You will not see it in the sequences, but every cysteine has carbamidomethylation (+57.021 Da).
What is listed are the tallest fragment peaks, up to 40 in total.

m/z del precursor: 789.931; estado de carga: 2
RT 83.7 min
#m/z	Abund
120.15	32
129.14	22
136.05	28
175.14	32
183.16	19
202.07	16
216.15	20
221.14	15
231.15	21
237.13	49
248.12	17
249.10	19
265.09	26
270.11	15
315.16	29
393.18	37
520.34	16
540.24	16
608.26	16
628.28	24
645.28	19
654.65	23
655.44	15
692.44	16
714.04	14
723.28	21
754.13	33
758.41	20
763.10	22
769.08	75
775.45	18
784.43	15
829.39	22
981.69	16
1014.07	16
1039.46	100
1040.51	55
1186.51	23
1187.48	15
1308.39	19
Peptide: TYQFPLALNVDIGK
Certainty: probable
Modified residues: none
Elemental formula: C74H115N17O21
Calculated monoisotopic mass: 1577.8453 Da
Matched intensity: 47%
Bond coverage: 6 of 13
Measured neutral mass: 1577.847 Da
Annotation:
  120.15 imm F
  136.05 imm Y
  237.13 a2
  265.09 b2
  393.18 b3
  520.34 y10++
  540.24 b4
  628.28 y6-NH3
  645.28 y6
  758.41 y7
  829.39 y8
  1039.46 y10
  1040.51 y10 iso1
  1186.51 y11
  1187.48 y11 iso1

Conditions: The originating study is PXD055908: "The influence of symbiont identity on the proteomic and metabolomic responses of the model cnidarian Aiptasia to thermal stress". Origin (species): Exaiptasia diaphana. Sample conditions: material: host tissue fraction (symbionts removed). Enzyme: trypsin. Measured on Orbitrap Fusion Lumos (HCD). Fragments were measured at unit resolution, so match them within 0.5 m/z.